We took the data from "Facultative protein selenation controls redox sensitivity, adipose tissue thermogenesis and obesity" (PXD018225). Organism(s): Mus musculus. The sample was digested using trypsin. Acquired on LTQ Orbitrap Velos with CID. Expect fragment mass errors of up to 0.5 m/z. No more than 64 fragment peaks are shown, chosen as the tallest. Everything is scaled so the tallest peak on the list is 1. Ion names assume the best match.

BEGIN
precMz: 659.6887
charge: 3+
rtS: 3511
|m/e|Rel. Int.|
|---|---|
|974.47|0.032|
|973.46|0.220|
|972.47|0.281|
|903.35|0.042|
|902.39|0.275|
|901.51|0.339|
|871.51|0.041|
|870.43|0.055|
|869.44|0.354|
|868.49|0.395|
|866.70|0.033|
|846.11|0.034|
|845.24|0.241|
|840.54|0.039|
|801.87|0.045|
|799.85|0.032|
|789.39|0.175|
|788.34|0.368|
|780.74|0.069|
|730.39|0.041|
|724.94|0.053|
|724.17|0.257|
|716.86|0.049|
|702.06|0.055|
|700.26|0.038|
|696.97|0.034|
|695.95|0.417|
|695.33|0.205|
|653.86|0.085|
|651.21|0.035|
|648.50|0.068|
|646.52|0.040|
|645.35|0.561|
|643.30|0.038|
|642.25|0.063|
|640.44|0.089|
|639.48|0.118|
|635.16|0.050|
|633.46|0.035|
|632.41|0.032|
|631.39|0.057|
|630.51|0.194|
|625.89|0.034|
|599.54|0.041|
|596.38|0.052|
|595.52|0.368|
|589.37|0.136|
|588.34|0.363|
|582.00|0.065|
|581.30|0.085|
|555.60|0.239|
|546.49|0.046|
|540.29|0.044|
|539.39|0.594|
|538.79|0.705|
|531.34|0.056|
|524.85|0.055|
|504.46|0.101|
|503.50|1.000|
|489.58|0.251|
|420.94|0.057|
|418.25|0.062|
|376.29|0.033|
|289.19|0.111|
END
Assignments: 289.19: y2 | 418.25: y3 | 503.50: b6++ | 531.34: y4 | 538.79: b7++ | 555.60: y10++ | 588.34: y5 | 589.37: y5 M+1 | 595.52: b8++ | 653.86: p-H2O+++ | 695.33: b10++ | 724.17: b11++ | 788.34: y7 | 789.39: y7 M+1 | 840.54: a5 | 845.24: b13++ | 868.49: b5 | 901.51: y8 | 972.47: y9 | 973.46: y9 M+1
Candidate peptides:
1. [+229.1629]-C[+125.0477]SIPIHALEAGIENR 0.99
Mods: a TMT 6/10/11-plex tag on the N-terminus and N-ethylmaleimide on C1 | Molecular formula: C83[13C]4H142N23[15N]O26S | Bonds covered: 8 of 14 | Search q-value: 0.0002 | Species: Mus musculus | Precursor neutral mass: 1976.044 Da | Stretches of unproven order: C1-I5, E9-A10, N14-R15